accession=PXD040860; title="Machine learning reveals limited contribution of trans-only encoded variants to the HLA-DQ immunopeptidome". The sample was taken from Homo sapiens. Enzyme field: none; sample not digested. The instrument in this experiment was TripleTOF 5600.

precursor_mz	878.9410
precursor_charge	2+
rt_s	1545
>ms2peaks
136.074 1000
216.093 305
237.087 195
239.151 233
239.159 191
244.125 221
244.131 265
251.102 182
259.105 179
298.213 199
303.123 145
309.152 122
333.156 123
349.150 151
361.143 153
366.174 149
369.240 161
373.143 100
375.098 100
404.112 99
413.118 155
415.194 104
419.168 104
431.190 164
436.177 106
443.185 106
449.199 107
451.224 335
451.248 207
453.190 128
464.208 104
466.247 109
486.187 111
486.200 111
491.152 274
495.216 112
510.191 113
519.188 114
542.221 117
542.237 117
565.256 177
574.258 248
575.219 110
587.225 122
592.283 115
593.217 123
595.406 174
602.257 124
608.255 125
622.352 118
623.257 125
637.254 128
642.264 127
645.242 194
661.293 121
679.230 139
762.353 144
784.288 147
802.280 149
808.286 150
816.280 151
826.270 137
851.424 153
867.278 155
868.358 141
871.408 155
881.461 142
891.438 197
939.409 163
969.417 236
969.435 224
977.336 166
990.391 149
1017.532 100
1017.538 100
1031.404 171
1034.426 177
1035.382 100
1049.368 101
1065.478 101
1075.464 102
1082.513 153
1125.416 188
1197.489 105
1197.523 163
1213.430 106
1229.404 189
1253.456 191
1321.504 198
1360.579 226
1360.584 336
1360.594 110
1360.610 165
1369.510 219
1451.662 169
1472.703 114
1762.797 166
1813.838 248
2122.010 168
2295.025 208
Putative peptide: AILVYDITDEDSFQK
Estimated confidence: strong
Modifications: none; Calculated mass: 1755.8567 Da; Error: +6.1 ppm; Bonds covered: 6 of 14; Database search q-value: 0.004; Taxon: Homo sapiens; Neutral mass: 1755.867 Da
Labelled peaks:
y7	868.36
y8	969.42
y9	1082.51
y10	1197.52
y11	1360.59
b3	298.21
y9-NH3	1065.48
immonium Y	136.07